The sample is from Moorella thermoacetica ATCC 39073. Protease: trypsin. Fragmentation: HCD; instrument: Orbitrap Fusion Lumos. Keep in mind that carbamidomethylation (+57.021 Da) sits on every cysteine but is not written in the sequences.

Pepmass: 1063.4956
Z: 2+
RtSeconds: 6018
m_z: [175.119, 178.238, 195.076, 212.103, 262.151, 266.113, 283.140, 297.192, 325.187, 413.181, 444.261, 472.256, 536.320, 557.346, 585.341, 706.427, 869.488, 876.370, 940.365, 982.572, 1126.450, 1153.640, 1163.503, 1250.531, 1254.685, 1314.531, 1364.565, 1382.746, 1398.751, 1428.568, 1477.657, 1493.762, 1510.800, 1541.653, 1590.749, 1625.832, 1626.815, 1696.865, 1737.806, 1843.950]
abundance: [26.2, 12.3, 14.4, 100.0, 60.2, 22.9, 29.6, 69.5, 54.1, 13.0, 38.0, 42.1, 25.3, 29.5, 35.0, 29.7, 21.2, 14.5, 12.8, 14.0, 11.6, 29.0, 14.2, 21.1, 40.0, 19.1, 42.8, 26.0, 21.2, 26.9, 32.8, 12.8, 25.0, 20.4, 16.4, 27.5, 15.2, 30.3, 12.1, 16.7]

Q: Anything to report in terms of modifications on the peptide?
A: Yes. Modification entry: oxidation on M16.

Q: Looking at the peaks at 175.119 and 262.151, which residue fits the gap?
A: The spacing comes out at 87.032. That corresponds to serine (S), residue mass 87.032.

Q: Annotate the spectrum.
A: 175.119 [y1]; 212.103 [b3]; 262.151 [y2]; 297.192 [a4]; 325.187 [b4]; 444.261 [a5]; 472.256 [b5]; 557.346 [a6]; 585.341 [b6]; 876.370 [y8-CH4SO]; 940.365 [y8]; 1126.450 [y9]; 1163.503 [y10-CH4SO]; 1250.531 [y11-CH4SO]; 1314.531 [y11]; 1364.565 [y12-CH4SO]; 1428.568 [y12]; 1477.657 [y13-CH4SO]; 1541.653 [y13]; 1590.749 [y14-CH4SO]; 1737.806 [y15-CH4SO]

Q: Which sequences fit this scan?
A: PGGIFLLNSTWSAEEM(+15.99)DSR
Assignment confidence: very strong

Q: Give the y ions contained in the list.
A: y1, y2, y8, y9, y11, y12 and y13.

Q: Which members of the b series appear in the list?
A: b3, b4, b5 and b6.